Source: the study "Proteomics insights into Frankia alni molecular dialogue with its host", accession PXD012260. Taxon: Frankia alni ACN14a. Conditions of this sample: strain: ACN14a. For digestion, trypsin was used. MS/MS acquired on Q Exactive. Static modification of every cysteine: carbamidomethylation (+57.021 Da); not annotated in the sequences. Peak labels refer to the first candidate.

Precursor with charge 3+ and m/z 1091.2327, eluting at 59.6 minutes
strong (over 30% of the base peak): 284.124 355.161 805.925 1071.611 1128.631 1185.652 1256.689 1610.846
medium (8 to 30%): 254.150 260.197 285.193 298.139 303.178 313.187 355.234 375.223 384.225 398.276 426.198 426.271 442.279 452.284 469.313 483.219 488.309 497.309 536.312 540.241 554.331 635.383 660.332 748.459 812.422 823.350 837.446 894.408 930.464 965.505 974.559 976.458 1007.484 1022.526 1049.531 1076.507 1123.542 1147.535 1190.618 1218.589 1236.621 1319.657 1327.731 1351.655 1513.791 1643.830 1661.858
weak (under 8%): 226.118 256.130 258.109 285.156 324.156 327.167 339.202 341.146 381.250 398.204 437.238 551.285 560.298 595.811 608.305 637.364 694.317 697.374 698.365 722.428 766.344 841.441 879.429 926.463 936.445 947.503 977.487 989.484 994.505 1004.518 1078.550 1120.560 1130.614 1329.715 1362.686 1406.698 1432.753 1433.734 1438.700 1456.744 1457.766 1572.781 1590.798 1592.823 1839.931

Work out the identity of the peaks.
y2 260.197
y3 375.223
y4 488.309
y5 635.383
y6 748.459
y8 974.559
y9 1071.611
y9²⁺ 536.312
y10 1128.631
y11 1185.652
y12 1256.689
y13 1327.731
y15 1513.791
y16 1610.846
y16²⁺ 805.925
y17²⁺ 841.441
b4 313.187
b5 426.271
b6 497.309
b7 554.331
b9 722.428
b10 837.446
b12 965.505
b13 1022.526
b15 1190.618
b16 1319.657
b17 1432.753
b19 1590.798
b20 1661.858
y16-H2O 1592.823
b12-H2O 947.503
b13-H2O 1004.518
b20-H2O 1643.830
a4 285.193
a5 398.276
a6 469.313
internal-AGP 226.118
internal-GEA 258.109
internal-PAD 284.124
internal-PAE 298.139
internal-PPE 324.156
internal-GTAP 327.167
internal-LAGP 339.202
internal-GPAD 341.146
internal-GPAE 355.161
internal-AGLL 355.234
internal-PGEAA 426.198
internal-PPEL 437.238
internal-PGEAAG 483.219

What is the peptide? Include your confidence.
1) AAGLLAGPADGAGPAELGTAPGEAAGGPPELFLDLK | high, 99%

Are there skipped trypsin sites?
Zero.

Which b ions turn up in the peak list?
b4, b5, b6, b7, b9, b10, b12, b13, b15, b16, b17, b19 and b20.

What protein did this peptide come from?
Orotidine 5'-phosphate decarboxylase (pyrF, Q0RF82), residues 62 to 97.